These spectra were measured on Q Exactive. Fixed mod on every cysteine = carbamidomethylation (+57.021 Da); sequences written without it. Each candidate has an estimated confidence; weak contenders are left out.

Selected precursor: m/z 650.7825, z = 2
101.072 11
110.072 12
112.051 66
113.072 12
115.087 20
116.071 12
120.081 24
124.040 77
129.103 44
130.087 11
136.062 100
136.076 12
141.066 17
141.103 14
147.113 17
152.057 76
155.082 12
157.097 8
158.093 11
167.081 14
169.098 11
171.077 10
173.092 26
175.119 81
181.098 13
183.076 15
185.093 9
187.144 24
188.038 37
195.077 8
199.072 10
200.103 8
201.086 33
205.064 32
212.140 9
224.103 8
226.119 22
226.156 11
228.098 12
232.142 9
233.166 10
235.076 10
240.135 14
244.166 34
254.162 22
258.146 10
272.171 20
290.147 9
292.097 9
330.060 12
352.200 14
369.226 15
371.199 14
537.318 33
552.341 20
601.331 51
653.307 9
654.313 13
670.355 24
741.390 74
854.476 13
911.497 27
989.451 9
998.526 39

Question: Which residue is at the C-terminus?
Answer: R, that is, arginine.

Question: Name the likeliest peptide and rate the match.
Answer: GM[Oxidation]SGLAS[Phospho]PTLDR 0.99

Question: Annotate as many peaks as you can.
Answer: y_1 at 175.119; y_7-98 at 741.390; y_5 at 601.331; y_10-98 at 998.526; b_2 at 205.064; y_9-98 at 911.497; y_6-98 at 670.355; b_2-64 at 141.066; int. SGL-18 at 240.135; y_7-98^2 at 371.199; y_8-98 at 854.476; b_3-64 at 228.098; y_1-17 at 158.093; int. SGL at 258.146; b_3 at 292.097; y_2 at 290.147